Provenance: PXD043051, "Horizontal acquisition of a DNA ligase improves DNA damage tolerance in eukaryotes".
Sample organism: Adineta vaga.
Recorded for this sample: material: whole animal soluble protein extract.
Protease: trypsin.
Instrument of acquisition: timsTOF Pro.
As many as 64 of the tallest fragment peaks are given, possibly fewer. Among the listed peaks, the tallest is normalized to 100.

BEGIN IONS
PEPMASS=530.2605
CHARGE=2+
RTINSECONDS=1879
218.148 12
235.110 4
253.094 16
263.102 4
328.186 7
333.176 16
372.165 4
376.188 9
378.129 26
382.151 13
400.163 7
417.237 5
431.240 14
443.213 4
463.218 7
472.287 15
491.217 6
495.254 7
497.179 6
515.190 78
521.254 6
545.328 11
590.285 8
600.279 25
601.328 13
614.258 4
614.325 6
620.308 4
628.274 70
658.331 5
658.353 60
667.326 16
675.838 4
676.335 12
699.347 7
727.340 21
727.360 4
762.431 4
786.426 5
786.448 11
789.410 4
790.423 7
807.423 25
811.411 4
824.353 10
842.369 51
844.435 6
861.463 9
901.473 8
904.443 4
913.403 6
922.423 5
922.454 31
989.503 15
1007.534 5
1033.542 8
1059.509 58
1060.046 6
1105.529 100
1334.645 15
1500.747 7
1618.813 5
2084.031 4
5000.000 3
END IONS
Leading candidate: HDFDIVDAK
Confidence: 0.99
PTMs: none; Calculated mass: 1058.5033 Da; Precursor error: +3.0 ppm; Intensity explained: 57%; Bonds covered: 8 of 8; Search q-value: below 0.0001; Residues the ladder does not order: none
Fragment annotation: {"218.15": "y2", "235.11": "internal DF-CO", "253.09": "b2", "263.10": "internal DF", "328.19": "internal DIV", "333.18": "y3", "372.17": "a3", "376.19": "internal FDI", "378.13": "internal DFD", "382.15": "b3-H2O", "400.16": "b3", "443.21": "internal DIVD", "491.22": "internal DFDI", "497.18": "b4-H2O", "515.19": "b4", "521.25": "precursor-H2O++", "545.33": "y5", "600.28": "a5", "628.27": "b5", "699.35": "a6", "727.34": "b6", "789.41": "y7-H2O", "807.42": "y7", "824.35": "b7-H2O", "842.37": "b7", "904.44": "y8-H2O", "913.40": "b8", "922.45": "y8", "1059.51": "precursor"}